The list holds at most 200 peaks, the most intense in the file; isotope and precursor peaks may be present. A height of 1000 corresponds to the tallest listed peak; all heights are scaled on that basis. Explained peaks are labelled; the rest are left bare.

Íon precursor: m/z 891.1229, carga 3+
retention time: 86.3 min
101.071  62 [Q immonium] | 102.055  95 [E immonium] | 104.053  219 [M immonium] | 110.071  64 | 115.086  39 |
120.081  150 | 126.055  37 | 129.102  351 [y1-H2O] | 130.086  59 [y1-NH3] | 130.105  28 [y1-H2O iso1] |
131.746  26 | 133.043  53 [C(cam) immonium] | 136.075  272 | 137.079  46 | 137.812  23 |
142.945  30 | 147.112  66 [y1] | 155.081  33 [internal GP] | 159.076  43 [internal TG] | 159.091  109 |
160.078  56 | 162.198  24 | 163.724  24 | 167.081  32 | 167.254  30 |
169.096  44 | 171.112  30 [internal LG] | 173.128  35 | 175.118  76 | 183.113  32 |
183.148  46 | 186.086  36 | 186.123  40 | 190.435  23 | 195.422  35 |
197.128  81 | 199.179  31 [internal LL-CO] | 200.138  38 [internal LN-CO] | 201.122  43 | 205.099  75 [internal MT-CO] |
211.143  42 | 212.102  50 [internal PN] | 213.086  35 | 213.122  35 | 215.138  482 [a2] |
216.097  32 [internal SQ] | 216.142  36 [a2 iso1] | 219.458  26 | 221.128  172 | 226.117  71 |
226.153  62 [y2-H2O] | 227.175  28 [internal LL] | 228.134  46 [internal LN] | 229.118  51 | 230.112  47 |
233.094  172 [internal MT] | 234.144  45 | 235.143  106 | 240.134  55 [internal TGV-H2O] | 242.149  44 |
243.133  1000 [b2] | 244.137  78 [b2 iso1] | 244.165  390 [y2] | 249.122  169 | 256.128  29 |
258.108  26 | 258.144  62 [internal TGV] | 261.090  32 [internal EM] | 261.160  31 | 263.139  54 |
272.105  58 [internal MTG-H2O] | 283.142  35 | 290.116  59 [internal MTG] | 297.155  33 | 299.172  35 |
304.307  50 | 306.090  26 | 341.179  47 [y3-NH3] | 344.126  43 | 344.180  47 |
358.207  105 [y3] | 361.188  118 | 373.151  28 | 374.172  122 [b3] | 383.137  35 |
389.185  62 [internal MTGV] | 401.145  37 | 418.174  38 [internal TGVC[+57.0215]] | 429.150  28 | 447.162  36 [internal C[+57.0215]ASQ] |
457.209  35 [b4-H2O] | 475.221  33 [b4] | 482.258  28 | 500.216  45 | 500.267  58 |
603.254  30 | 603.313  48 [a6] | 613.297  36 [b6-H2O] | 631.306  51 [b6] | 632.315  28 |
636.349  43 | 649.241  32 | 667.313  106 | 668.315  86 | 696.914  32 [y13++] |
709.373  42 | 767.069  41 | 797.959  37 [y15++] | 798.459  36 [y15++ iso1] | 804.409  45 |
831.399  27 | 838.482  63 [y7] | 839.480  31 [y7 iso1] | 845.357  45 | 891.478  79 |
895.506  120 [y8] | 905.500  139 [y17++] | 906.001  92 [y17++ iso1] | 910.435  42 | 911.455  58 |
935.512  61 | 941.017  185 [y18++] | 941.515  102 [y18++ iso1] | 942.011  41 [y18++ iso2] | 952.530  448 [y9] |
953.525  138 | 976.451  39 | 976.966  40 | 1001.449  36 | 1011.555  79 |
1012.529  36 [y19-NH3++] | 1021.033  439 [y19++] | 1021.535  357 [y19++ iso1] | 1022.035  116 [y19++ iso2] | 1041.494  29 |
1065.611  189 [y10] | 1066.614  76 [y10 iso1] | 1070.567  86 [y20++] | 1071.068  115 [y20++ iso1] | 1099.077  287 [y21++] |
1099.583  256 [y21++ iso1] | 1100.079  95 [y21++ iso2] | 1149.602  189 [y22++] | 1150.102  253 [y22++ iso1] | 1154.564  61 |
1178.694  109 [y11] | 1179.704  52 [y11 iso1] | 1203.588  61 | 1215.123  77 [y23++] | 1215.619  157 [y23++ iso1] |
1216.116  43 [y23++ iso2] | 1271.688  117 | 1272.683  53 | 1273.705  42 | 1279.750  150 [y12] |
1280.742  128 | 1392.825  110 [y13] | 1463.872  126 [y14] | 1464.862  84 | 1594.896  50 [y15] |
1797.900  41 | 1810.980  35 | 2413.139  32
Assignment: LEMTGVC[+57.0215]ASQMALTLLGGPNRLNPK, 90%
Mods: carbamidomethylation on C7
Elemental formula: C113H195N33O35S3
Calculated mass: 2670.3655 Da
Intensity explained: 65%
Bonds covered: 19 of 24
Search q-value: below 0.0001
Source protein: Enhancer of mRNA-decapping protein 3 (EDC3, Q96F86)
Species: Homo sapiens

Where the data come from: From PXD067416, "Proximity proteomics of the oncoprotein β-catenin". Taxon: Homo sapiens. Sample details: strain: HEK293T; material: cells, streptavidin pull-down of biotinylated proteins; treatment: biotin; dose: 500 µM biotin; time: 3 h biotin labelling; medium: DMEM with 10% fetal bovine serum. Protease for the digest: trypsin. Precursors were fragmented using HCD; instrument: LTQ Orbitrap Velos.